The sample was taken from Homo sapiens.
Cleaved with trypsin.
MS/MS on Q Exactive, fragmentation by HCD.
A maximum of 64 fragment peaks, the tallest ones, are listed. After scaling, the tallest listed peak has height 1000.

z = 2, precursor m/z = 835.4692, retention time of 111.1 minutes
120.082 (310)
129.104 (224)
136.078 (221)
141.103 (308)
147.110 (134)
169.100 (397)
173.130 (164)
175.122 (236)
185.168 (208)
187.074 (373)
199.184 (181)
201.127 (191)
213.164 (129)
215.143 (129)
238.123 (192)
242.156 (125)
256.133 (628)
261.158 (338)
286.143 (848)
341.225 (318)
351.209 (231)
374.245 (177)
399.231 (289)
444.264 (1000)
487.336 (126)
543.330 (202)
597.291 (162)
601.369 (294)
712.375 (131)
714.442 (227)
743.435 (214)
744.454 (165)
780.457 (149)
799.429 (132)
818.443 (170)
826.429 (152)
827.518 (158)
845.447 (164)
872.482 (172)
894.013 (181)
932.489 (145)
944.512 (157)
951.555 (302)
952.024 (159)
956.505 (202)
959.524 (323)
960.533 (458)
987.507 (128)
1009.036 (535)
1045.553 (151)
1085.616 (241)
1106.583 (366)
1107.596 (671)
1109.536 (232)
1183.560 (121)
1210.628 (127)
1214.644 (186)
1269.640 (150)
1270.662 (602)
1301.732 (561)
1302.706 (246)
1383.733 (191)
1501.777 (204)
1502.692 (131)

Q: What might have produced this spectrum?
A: PASISEEELLNLINK - near certain, 99%

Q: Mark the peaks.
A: 256.133 b(3), 169.100 b(2), 261.158 y(2), 141.103 a(2), 601.369 y(5), 1085.616 y(9), 351.209 b(4)-H2O, 714.442 y(6), 129.104 y(1)-H2O, 238.123 b(3)-H2O, 1214.644 y(10), 374.245 y(3), 147.110 y(1)

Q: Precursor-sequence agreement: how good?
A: The calculated value is m/z 835.4540, and the resulting error is +18.2 ppm.

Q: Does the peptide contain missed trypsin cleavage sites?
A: No missed cleavages.

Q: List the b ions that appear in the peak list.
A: b2 and b3.